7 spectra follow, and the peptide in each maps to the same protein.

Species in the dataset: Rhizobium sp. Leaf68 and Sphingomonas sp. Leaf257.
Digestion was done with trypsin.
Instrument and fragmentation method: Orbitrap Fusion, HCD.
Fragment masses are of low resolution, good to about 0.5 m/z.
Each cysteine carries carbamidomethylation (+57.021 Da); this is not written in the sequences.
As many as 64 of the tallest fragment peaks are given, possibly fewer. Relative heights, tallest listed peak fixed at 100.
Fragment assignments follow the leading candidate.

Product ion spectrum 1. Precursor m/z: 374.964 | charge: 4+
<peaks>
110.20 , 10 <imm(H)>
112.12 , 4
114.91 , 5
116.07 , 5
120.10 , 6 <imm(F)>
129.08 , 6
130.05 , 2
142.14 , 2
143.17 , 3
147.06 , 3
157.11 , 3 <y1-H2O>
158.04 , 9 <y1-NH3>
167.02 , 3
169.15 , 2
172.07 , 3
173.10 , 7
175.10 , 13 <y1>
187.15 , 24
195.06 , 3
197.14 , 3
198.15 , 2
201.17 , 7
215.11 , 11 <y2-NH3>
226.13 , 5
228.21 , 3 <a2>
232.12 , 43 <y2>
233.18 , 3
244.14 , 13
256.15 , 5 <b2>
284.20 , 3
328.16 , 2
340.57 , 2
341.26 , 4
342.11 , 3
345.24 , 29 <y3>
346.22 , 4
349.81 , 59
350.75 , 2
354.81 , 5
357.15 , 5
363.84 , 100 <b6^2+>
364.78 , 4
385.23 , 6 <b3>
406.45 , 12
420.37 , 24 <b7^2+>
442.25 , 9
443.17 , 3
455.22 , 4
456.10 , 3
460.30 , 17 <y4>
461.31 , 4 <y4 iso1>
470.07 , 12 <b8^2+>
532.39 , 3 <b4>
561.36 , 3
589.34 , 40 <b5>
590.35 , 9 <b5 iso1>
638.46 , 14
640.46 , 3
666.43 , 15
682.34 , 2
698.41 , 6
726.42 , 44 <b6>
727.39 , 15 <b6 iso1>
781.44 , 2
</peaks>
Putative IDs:
1. RVEFGHIVVDLGR (0.99)

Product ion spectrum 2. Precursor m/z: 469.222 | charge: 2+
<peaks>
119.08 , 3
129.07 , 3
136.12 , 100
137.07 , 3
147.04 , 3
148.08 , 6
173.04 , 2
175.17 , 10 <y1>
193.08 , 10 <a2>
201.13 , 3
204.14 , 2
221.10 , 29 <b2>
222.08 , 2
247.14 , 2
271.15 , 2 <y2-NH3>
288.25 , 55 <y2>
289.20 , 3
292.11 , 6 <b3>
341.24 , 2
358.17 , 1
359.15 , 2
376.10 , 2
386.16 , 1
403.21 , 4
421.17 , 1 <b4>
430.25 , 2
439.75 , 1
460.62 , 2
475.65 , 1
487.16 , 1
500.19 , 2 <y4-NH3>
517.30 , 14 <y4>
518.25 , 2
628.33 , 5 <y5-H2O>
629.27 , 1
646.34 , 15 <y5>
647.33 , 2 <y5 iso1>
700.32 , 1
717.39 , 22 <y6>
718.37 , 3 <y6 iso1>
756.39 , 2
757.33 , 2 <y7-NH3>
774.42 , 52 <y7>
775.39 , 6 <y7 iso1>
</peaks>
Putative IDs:
1. YGAENDIR (0.99)

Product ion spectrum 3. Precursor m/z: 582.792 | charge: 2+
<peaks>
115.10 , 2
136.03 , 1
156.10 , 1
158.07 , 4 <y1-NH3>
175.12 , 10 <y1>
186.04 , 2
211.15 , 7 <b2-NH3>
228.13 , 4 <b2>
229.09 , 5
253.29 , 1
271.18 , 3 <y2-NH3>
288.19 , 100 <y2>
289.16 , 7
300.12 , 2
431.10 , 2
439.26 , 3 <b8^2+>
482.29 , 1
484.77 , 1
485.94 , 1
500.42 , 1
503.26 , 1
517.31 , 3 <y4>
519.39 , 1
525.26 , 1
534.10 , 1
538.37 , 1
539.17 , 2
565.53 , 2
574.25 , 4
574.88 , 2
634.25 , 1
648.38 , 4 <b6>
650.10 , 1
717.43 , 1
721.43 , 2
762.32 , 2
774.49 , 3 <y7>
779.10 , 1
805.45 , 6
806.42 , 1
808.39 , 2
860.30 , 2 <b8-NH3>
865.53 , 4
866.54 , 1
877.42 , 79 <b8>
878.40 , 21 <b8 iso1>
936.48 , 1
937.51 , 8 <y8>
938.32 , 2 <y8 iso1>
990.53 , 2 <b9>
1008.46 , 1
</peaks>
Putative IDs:
1. ARYGAENDIR (0.99)

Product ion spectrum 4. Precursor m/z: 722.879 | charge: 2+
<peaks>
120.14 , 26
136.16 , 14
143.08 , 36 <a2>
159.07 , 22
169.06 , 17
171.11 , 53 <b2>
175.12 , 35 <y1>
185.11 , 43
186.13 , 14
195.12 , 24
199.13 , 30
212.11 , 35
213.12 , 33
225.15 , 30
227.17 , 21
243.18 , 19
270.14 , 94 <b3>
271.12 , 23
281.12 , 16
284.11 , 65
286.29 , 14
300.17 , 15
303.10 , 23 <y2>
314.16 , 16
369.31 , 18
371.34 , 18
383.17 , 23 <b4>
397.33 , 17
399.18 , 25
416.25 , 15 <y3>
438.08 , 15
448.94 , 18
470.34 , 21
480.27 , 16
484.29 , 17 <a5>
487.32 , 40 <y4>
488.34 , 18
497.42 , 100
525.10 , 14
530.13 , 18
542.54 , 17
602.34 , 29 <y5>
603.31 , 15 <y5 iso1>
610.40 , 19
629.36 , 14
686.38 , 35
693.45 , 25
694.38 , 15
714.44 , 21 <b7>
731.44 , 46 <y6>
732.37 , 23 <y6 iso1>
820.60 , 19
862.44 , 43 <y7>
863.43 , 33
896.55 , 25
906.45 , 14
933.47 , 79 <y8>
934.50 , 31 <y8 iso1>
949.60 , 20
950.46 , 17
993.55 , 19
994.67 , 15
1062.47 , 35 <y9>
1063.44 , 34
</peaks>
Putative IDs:
1. GIVIEAMEDAIQR (0.99)

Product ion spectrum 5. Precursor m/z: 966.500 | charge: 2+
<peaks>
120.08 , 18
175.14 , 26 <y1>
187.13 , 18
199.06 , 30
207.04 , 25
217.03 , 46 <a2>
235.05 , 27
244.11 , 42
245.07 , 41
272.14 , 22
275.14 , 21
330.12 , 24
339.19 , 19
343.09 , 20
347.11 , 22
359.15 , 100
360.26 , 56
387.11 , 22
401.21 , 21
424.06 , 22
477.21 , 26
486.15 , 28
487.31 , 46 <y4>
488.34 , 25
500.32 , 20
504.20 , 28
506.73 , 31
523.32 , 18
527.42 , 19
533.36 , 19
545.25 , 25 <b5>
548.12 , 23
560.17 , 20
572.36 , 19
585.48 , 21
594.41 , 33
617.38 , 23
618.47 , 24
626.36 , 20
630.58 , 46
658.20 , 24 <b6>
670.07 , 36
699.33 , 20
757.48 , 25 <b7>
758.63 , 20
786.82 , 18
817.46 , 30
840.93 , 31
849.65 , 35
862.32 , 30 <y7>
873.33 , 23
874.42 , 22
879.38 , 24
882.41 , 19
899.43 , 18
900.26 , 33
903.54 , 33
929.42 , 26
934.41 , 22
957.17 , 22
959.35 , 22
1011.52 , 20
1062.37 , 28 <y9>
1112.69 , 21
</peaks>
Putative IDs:
1. MIDKGIVIEAMEDAIQR (0.99)

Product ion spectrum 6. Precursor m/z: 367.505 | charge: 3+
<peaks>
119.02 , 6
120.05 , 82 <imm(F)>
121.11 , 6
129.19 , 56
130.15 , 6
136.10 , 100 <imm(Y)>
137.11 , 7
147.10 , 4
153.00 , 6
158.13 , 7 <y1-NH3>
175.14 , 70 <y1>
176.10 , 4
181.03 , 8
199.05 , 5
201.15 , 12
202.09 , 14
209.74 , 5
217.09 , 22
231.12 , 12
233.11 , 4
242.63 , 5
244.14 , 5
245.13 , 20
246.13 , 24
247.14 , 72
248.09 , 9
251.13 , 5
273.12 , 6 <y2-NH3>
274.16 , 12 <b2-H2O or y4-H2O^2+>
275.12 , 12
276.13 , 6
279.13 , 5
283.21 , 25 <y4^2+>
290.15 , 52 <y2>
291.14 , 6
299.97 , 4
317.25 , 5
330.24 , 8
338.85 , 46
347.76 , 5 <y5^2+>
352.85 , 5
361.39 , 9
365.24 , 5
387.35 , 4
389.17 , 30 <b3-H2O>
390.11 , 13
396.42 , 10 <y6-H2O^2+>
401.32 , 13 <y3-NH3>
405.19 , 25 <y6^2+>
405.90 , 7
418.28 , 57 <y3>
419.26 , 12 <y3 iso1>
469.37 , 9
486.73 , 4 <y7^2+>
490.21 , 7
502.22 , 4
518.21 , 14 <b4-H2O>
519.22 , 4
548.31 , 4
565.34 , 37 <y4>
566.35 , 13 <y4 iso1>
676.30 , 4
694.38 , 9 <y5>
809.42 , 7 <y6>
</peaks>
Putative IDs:
1. QYDEFKDR (0.99)

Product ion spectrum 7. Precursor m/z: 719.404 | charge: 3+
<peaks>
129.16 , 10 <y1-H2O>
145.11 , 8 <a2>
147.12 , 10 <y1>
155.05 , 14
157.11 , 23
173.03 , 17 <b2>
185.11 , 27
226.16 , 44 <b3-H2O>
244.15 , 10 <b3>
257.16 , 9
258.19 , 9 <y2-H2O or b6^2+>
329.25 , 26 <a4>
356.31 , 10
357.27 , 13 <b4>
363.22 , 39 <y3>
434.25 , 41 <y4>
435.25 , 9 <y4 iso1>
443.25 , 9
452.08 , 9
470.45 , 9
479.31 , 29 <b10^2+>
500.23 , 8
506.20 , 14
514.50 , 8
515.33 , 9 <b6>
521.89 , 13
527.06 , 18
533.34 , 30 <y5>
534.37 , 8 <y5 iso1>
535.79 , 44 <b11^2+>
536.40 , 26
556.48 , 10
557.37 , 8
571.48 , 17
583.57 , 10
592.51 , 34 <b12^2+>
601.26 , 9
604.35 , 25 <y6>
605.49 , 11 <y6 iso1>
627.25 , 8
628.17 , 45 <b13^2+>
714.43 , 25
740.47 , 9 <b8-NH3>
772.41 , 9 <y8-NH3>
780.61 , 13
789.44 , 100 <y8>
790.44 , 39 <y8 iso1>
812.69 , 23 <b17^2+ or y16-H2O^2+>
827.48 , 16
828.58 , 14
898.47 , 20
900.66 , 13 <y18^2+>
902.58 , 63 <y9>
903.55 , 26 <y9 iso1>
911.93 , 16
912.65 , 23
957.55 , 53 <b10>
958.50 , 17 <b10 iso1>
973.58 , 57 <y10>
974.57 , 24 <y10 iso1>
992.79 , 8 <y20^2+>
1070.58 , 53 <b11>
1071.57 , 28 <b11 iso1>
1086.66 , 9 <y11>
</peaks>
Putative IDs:
1. ATAISANKAELIAIANAVASEK (0.99)

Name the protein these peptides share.
Transcription termination/antitermination protein NusA (nusA, A0A7Y7URZ5, Sphingomonas sanguinis).

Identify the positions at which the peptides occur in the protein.
ATAISANKAELIAIANAVASEK (2-23), MIDKGIVIEAMEDAIQR (24-40), GIVIEAMEDAIQR (28-40), ARYGAENDIR (44-53), YGAENDIR (46-53), QYDEFKDR (133-140), RVEFGHIVVDLGR (151-163).

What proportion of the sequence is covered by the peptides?
A total of 70 of 544 residues (13%).